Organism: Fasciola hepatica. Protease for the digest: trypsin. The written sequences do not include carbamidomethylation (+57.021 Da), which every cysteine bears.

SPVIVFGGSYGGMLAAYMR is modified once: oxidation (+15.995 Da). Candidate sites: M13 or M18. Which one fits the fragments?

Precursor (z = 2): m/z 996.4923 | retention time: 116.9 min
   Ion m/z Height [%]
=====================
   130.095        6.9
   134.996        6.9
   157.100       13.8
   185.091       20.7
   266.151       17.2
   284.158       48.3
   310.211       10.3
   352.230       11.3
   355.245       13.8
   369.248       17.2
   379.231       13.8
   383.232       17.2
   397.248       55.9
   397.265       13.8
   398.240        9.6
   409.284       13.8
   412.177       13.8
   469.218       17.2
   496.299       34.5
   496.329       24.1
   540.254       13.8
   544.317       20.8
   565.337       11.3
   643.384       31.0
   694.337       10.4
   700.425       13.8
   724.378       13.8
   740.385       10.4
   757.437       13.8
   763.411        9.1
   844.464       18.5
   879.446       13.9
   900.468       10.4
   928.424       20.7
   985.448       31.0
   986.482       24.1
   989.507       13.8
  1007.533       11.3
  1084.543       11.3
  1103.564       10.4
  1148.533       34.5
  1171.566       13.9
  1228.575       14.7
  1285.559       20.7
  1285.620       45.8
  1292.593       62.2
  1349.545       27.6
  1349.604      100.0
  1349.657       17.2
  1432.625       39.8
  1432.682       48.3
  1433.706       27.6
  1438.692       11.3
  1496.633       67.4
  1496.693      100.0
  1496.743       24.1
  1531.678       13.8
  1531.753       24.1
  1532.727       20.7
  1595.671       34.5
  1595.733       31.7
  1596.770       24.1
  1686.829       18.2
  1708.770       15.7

The location is M13: SPVIVFGGSYGGM(+15.99)LAAYMR. y3 at 469.218, y4 at 540.254 and b17 at 1686.829 will fit M13 but will not fit M18.

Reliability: 0.98
Peaks accounted for:
  469.218 y3
  540.254 y4
  724.378 y6
  928.424 y8
  985.448 y9
  1148.533 y10
  1292.593 y12
  1349.604 y13
  1496.693 y14
  1595.733 y15
  185.091 b2
  284.158 b3
  397.248 b4
  643.384 b6
  757.437 b8
  844.464 b9
  1007.533 b10
  1686.829 b17
  1171.566 y11-64
  1228.575 y12-64
  1432.682 y14-64
  266.151 b3-18
  379.231 b4-18
  989.507 b10-18
  1103.564 b12-18
  157.100 a2
  369.248 a4
  409.284 internal PVIV